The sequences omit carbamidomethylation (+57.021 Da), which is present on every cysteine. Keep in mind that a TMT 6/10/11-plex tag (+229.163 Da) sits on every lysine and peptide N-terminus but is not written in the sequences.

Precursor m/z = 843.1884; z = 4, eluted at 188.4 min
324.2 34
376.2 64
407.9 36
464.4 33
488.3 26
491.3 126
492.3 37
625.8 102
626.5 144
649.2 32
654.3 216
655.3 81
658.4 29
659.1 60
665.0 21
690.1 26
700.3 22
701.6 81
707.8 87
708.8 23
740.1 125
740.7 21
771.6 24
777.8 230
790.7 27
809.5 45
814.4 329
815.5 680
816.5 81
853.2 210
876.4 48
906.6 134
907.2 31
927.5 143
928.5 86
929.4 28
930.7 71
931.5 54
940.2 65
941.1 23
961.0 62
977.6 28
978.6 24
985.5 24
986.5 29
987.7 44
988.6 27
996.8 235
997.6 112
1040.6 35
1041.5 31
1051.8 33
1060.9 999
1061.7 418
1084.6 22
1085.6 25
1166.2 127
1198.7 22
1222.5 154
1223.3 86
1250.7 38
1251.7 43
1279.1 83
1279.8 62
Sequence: QSPVDIDTGTAQHDPSLQPLLICYDK (good)
Modified residues: only the fixed ones | Chemical formula: C142[13C]8H239N35[15N]2O48S | Mass error: -2.5 ppm | Observed mass: 3368.724 Da
Peaks accounted for: 376.2 y1, 407.9 y4 2+, 464.4 y5 2+, 491.3 y2, 492.3 y2 isotope, 625.8 y8 2+, 654.3 y3, 655.3 y3 isotope, 690.1 y9 2+, 814.4 y4, 927.5 y5, 928.5 y5 isotope, 940.2 b16 2+, 996.8 b17 2+, 1040.6 y6, 1060.9 b18 2+, 1085.6 b8, 1222.5 b21 2+, 1250.7 y8, 1279.1 b22 2+

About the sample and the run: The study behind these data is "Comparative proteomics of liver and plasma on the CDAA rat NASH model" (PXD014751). The sample comes from Rattus norvegicus. Conditions of this sample: strain: Han Wistar (RjHan:WI); time: 12 weeks on diet; diet: CDAA and CSAA animals mixed in one TMT plex. Cleaved with trypsin. Which instrument and fragmentation? Orbitrap Fusion Lumos and CID. Low-resolution MS/MS; allow 0.5 m/z on fragment masses.